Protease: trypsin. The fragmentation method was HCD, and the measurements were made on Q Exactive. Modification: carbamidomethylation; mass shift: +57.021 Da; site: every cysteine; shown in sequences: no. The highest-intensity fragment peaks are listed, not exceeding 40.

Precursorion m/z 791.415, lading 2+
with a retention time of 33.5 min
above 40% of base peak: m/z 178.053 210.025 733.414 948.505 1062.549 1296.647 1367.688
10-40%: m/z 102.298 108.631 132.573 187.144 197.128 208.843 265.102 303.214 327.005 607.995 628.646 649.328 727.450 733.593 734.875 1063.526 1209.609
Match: ITASFNSQSTELKR - 99%
Monoisotopic mass: 1580.8158 Da | Matched intensity: 49% | Cleavages seen: 8 of 13 | Neutral mass: 1580.815 Da | Order taken from the database: S7-Q8, S9-L12, K13-R14
Peak annotations: 303.21 is y2 +KR | 733.41 is y6 | 948.51 is y8 +SQ | 1062.55 is y9 +N | 1209.61 is y10 +F | 1296.65 is y11 +S | 1367.69 is y12 +A | 734.88 is y13^2 +T | 197.13 is b2-H2O | 187.14 is a2